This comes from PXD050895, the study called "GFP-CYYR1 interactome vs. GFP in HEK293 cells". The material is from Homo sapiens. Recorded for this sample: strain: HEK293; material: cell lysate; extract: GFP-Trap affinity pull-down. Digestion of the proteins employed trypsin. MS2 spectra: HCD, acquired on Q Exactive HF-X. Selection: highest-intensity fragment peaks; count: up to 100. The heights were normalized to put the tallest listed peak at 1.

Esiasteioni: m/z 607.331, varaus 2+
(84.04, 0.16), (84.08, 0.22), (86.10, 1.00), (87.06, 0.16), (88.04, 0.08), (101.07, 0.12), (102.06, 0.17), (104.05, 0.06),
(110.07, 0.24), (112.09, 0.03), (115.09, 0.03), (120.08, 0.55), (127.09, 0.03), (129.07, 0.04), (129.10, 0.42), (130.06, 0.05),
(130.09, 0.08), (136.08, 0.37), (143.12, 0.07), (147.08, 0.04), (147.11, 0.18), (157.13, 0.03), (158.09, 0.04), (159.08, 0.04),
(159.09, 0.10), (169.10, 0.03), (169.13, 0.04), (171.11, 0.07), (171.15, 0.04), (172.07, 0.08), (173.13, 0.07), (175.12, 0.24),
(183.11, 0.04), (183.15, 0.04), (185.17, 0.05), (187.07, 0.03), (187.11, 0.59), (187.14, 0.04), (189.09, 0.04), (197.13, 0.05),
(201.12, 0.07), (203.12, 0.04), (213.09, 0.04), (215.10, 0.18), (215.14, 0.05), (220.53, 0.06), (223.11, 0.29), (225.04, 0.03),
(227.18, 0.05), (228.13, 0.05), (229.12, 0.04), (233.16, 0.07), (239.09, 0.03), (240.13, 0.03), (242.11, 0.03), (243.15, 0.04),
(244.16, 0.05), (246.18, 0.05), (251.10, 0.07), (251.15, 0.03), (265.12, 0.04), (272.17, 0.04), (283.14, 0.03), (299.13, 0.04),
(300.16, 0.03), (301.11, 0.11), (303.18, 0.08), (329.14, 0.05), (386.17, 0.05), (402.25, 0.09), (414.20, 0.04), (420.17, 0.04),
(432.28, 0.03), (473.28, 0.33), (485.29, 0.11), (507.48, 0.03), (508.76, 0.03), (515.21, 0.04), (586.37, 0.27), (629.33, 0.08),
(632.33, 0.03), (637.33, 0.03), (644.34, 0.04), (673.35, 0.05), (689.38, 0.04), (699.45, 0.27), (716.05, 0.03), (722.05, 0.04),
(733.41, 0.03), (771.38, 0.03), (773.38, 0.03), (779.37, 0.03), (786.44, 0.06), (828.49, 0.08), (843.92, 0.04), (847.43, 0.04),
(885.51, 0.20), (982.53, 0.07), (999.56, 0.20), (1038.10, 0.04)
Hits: {"DVNGELIAVQR": "firm, 99%"}
Theoretical neutral mass: 1212.6463 Da
Share of listed intensity explained: 47%
Measured neutral mass: 1212.647 Da
Stretches of unproven order: D1-V2
Interpreted peaks: 86.10 = immonium L/I, 187.11 = a2, 473.28 = y4, 699.45 = y6, 586.37 = y5, 175.12 = y1, 999.56 = y9, 885.51 = y8, 215.10 = b2, 102.06 = immonium E, 84.04 = immonium E-18, 87.06 = immonium N, 101.07 = immonium Q, 301.11 = internal-NGE, 402.25 = y3, 828.49 = y7, 303.18 = y2, 88.04 = a1, 982.53 = y9-17, 386.17 = b4, 329.14 = b3, 414.20 = internal-NGEL, 515.21 = b5, 158.09 = y1-17, 300.16 = internal-GEL, 112.09 = immonium R-17